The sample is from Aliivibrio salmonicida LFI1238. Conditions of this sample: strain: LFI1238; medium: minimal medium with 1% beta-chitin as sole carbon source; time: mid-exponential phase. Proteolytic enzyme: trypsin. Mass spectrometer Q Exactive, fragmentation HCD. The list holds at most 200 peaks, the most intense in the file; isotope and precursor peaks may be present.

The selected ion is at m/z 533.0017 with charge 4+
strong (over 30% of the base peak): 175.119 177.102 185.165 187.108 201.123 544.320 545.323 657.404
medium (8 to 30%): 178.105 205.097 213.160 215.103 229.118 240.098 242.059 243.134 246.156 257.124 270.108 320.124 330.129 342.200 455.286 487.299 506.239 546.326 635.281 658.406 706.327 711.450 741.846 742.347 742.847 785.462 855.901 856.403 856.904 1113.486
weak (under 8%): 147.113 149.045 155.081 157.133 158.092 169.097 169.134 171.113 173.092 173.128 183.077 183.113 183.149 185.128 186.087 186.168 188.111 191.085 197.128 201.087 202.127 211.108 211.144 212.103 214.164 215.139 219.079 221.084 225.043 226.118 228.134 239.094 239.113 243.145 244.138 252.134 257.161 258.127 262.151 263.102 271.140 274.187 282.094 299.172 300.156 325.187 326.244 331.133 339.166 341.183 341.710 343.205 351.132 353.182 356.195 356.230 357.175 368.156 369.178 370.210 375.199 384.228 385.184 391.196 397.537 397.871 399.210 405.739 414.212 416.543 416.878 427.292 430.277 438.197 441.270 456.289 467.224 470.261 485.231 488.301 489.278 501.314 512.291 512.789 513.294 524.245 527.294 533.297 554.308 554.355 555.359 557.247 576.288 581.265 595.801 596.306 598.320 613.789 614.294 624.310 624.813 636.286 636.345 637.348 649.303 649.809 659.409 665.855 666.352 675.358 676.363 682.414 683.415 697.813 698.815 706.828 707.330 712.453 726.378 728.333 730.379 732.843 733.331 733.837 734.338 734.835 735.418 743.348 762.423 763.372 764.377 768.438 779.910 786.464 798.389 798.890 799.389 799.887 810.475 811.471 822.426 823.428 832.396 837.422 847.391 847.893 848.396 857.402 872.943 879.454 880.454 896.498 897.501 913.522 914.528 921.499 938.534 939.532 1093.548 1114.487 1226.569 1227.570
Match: GFDVDIANALCKEM[Oxidation]EARCK
Posterior probability: 0.99
Close rivals: none in contention
Mods: oxidation on M14 | Formula: C88H145N25O30S3 | Calculated mass: 2127.9751 Da | Precursor error: +1.2 ppm | Share of listed intensity explained: 28% | Protein match: Arginine/ornithine periplasmic binding protein-dependent transporter (aotJ, B6EH61) | Residues: 49-67 | Measured neutral mass: 2127.978 Da | Stretches of unproven order: G1-F2, C11-K12, E13-C18
Annotation: 147.113 y1, 177.102 a2, 178.105 a2 iso1, 205.097 b2, 257.124 internal ANA, 258.127 internal ANA iso1, 299.172 internal IAN, 300.156 internal DIA, 320.124 b3, 330.129 internal DVD, 331.133 internal DVD iso1, 370.210 internal IANA, 557.247 y9++, 613.789 y10++, 614.294 y10++ iso1, 624.310 b12++, 624.813 b12++ iso1, 649.303 y11++, 649.809 y11++ iso1, 697.813 y12-NH3++, 706.327 y12++, 706.828 y12++ iso1, 707.330 y12++ iso2, 732.843 y13-H2O++, 733.331 y13-NH3++, 733.837 y13-NH3++ iso1, 734.338 y13-NH3++ iso2, 734.835 y13-NH3++ iso3, 741.846 y13++, 742.347 y13++ iso1, 742.847 y13++ iso2, 743.348 y13++ iso3, 798.389 y14++, 798.890 y14++ iso1, 799.389 y14++ iso2, 799.887 y14++ iso3, 847.391 y15-NH3++, 847.893 y15-NH3++ iso1, 848.396 y15-NH3++ iso2, 855.901 y15++, 856.403 y15++ iso1, 856.904 y15++ iso2, 857.402 y15++ iso3, 1113.486 y9, 1114.487 y9 iso1, 1226.569 y10, 1227.570 y10 iso1